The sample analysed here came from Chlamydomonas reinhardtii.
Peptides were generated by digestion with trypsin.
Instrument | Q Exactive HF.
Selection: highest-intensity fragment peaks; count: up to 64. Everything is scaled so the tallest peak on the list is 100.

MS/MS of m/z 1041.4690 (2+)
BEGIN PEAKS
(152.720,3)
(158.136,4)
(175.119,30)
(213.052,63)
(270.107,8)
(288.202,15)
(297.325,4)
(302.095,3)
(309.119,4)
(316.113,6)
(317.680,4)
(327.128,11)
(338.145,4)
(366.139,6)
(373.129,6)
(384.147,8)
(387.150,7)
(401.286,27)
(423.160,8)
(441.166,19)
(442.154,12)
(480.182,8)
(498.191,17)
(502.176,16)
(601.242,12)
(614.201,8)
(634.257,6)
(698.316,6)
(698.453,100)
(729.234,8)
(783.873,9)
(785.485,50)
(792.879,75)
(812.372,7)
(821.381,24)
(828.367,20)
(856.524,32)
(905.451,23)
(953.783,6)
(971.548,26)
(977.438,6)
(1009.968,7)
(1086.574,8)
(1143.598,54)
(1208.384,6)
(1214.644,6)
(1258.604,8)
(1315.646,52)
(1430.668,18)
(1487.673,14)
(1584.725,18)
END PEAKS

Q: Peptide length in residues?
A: Its length is 23 residues.

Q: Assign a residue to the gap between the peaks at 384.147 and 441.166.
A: The residue matching the gap of 57.019 is glycine (G), residue mass 57.021.

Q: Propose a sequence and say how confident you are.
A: [-17.0265]-QGASGGGPGDGDGDDASPSLLLR
ID confidence: 99%

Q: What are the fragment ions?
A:
y_1: 175.12
int. PGD: 270.11
y_2: 288.20
int. DDA: 302.10
b_4-H2O: 309.12
b_4: 327.13
b_5-H2O: 366.14
b_5: 384.15
y_3: 401.29
b_6-H2O: 423.16
b_6: 441.17
int. PGDGD: 442.15
b_7-H2O: 480.18
b_7: 498.19
b_9-H2O: 634.26
y_6: 698.45
y_16-H2O^2: 783.87
y_7: 785.49
y_16^2: 792.88
y_17-H2O^2: 812.37
y_17^2: 821.38
y_8: 856.52
y_9: 971.55
y_22-NH3^2: 977.44
y_10: 1086.57
y_11: 1143.60
y_12: 1258.60
y_13: 1315.65
y_14: 1430.67
y_15: 1487.67
y_16: 1584.73